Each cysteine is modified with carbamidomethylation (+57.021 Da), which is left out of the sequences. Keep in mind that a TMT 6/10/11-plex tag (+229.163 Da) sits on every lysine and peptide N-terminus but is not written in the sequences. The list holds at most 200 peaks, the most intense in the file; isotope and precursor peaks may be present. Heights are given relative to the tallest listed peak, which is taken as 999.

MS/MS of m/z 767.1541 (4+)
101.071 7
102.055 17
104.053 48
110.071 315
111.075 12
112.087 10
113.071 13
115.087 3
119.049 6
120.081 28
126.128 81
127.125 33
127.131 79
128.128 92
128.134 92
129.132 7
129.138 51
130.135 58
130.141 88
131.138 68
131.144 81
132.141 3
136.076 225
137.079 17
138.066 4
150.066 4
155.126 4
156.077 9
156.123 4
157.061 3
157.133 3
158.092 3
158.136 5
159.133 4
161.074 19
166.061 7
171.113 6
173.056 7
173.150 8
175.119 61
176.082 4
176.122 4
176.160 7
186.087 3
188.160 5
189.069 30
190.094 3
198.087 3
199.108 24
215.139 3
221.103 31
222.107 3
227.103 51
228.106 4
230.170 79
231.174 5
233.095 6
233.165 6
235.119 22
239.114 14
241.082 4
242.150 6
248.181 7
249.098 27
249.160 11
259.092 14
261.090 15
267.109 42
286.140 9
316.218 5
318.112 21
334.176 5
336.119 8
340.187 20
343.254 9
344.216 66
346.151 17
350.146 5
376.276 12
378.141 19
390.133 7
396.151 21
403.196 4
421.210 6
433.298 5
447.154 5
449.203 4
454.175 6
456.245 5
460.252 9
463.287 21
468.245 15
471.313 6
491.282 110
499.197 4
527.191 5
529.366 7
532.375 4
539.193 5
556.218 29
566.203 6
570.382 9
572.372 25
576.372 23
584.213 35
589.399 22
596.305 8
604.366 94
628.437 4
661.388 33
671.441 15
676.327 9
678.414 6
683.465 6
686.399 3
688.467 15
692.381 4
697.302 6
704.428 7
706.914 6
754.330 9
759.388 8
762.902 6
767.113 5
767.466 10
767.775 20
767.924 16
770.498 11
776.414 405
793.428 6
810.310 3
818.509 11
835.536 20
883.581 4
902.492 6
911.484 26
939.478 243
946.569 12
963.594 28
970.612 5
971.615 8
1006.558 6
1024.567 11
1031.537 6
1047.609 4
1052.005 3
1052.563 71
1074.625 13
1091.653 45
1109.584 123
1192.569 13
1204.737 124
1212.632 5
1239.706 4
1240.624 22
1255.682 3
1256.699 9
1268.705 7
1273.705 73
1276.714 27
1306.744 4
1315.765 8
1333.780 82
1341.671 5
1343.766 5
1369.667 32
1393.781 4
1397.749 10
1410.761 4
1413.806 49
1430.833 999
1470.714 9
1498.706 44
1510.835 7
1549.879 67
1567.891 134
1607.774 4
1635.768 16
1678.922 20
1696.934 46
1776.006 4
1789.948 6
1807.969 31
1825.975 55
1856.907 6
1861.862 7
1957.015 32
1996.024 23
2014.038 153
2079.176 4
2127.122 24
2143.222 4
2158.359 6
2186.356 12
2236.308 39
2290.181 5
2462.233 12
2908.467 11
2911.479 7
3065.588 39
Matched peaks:
175.119: y1
532.375: y2
589.399: y3
688.467: y4
835.536: y5
963.594: y6
1091.653: y7
1204.737: y8
1333.780: y9
1430.833: y10
1567.891: y11
1696.934: y12
1825.975: y13
1957.015: y14
2014.038: y15
2127.122: y16
2290.181: y17
2462.233: y19
344.216: b1
491.282: b2
604.366: b3
661.388: b4
776.414: b5
939.478: b6
1052.563: b7
1109.584: b8
1240.624: b9
1369.667: b10
1498.706: b11
1635.768: b12
1861.862: b14
1052.005: b16^2
158.092: y1-NH3
572.372: y3-NH3
671.441: y4-NH3
818.509: y5-NH3
946.569: y6-NH3
1074.625: y7-NH3
1315.765: y9-H2O
1413.806: y10-NH3
706.914: y10-H2O^2
1549.879: y11-H2O
1678.922: y12-H2O
1807.969: y13-H2O
1996.024: y15-H2O
759.388: b5-NH3
316.218: a1
463.287: a2
576.372: a3
911.484: a6
1024.567: a7
1212.632: a9
1341.671: a10
1470.714: a11
1607.774: a12
762.902: parent-NH3^4
3065.588: parent
161.074: int. GM-CO
171.113: int. IG
173.056: int. GD
189.069: int. GM
199.108: int. PE-CO
227.103: int. PE
233.095: int. ME-CO
235.119: int. HP
239.114: int. EH-CO
241.082: int. EE-H2O
242.150: int. LQ
249.098: int. EH-H2O
259.092: int. EE
261.090: int. ME
267.109: int. EH
286.140: int. IGD
318.112: int. GME
334.176: int. YIG
336.119: int. GDY
340.187: int. PEL
378.141: int. EEH-H2O
390.133: int. MEE
396.151: int. EEH
447.154: int. GMEE
449.203: int. IGDY
468.245: int. PELQ
527.191: int. MEEH
596.305: int. PELQQ
101.071: Imm-Q
102.055: Imm-E
104.053: Imm-M
110.071: Imm-H
112.087: Imm-R-NH3
120.081: Imm-F
136.076: Imm-Y
230.170: intact tag
126.128: reporter
127.125: reporter
127.131: reporter
128.128: reporter
128.134: reporter
129.132: reporter
129.138: reporter
130.135: reporter
130.141: reporter
131.138: reporter
131.144: reporter
111.075: Imm-H+i
132.141: reporter+i
137.079: Imm-Y+i
176.122: y1+i
228.106: int. PE+i
231.174: intact tag+i
Leading candidate: NFIGDYIGMEEHPELQQFVGKR (99%)
Elemental formula: C133[13C]8H215N33[15N]2O39S | Error: +0.9 ppm | Explained intensity: 88% | From protein: Unconventional myosin-Ie (MYO1E, Q12965) | Residues: 740-761 | Species: Homo sapiens | Order not fixed by the main ion series: none

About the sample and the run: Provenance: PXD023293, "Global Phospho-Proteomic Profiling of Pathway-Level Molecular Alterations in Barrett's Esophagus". This sample is of Homo sapiens origin. The proteins were cleaved with trypsin. Acquired on Q Exactive HF-X. The peak lists were processed by MaxQuant, which moves fragments of known charge to their 1+ m/z.